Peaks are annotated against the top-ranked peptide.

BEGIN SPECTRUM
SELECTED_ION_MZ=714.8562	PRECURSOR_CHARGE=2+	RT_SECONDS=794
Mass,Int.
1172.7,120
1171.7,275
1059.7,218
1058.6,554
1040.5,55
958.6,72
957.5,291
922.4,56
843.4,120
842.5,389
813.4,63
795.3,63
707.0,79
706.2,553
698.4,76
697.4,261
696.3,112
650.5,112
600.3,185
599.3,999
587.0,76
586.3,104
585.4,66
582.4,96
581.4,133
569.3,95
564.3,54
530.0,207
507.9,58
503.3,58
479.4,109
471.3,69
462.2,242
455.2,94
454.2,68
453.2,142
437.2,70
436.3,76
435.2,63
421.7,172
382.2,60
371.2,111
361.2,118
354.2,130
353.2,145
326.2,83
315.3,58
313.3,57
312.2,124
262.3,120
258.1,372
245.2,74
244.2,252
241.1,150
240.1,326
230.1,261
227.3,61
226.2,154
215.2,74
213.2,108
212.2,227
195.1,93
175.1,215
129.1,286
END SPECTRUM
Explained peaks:
y1: 175.1
a2: 230.1
b2-H2O: 240.1
y2-H2O: 244.2
b2: 258.1
y2: 262.3
b3-H2O: 353.2
y3: 361.2
b3: 371.2
y7^2: 421.7
b4-NH3: 455.2
y4: 462.2
y8^2: 479.4
y9^2: 530.0
b5-H2O: 569.3
y5-H2O: 581.4
y10^2: 586.3
y5: 599.3
y5 M+1: 600.3
y6-H2O: 696.3
b6-H2O or y6-NH3: 697.4
precursor-H2O^2: 706.2
b7-NH3: 813.4
y7: 842.5
y7 M+1: 843.4
y8: 957.5
y8 M+1: 958.6
y9: 1058.6
y9 M+1: 1059.7
y10: 1171.7
y10 M+1: 1172.7
Leading candidate: QEITDKDHTVSR
ID confidence: very strong
Could also be: none in contention
PTMs: none
Mass error: -1.8 ppm
Intensity explained: 70%
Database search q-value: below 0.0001
From protein: Rho-associated protein kinase 1 (ROCK1, Q13464)
Location: 929-940
Neutral mass: 1427.698 Da

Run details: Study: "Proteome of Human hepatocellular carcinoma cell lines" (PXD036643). The sample was prepared from Homo sapiens. The peptides result from digestion with trypsin. Tandem mass spectra were obtained on Q Exactive HF by means of HCD fragmentation. Low-resolution MS/MS; allow 0.5 m/z on fragment masses.